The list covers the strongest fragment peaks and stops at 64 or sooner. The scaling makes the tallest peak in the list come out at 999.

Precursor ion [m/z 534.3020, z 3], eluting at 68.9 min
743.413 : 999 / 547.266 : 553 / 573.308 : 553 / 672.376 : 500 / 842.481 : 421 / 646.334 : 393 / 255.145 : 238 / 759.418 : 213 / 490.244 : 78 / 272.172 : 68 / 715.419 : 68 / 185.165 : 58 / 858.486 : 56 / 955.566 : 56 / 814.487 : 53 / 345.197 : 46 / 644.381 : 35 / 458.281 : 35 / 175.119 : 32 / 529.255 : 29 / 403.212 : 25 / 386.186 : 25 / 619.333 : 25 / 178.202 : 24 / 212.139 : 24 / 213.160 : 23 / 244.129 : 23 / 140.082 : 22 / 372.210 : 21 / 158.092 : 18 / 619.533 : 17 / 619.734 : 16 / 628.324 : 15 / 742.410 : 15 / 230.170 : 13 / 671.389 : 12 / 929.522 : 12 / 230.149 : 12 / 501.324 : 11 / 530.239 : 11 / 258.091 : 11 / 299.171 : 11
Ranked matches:
1. [+229.1629]-DLDVAVLVGSMPR, secure, 99%
Formula: C67[13C]4H122N17[15N]O21S; Precursor error: -1.0 ppm; Backbone bonds with an ion: 12 of 12; Protein's organism: Mus musculus; Order not shown by the fragments: none
Peak assignments: 158.092 y1-NH3+ | 175.119 y1+ | 185.165 internal VL-CO | 213.160 internal VL | 230.170 intact tag | 244.129 internal VGS | 255.145 y2-NH3+ | 272.172 y2+ | 345.197 b1+ | 386.186 y3-NH3+ | 403.212 y3+ | 458.281 b2+ | 490.244 y4+ | 529.255 y5-H2O+ | 530.239 y5-NH3+ | 547.266 y5+ | 573.308 b3+ | 628.324 y6-H2O+ | 644.381 a4+ | 646.334 y6+ | 672.376 b4+ | 715.419 a5+ | 743.413 b5+ | 759.418 y7+ | 814.487 a6+ | 842.481 b6+ | 858.486 y8+ | 929.522 y9+ | 955.566 b7+

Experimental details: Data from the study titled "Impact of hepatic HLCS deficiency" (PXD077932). Sample origin: Mus musculus. The sample: run type: fraction series; material: liver; genotype: Hlcs floxed; time: 24 h fasted; tmt mix: eGFP-injected control and iCre-injected Hlcs liver knockout; fraction: 6. The enzyme used for digestion was trypsin. Instrument used: Orbitrap Fusion Lumos. Fragmentation used: HCD.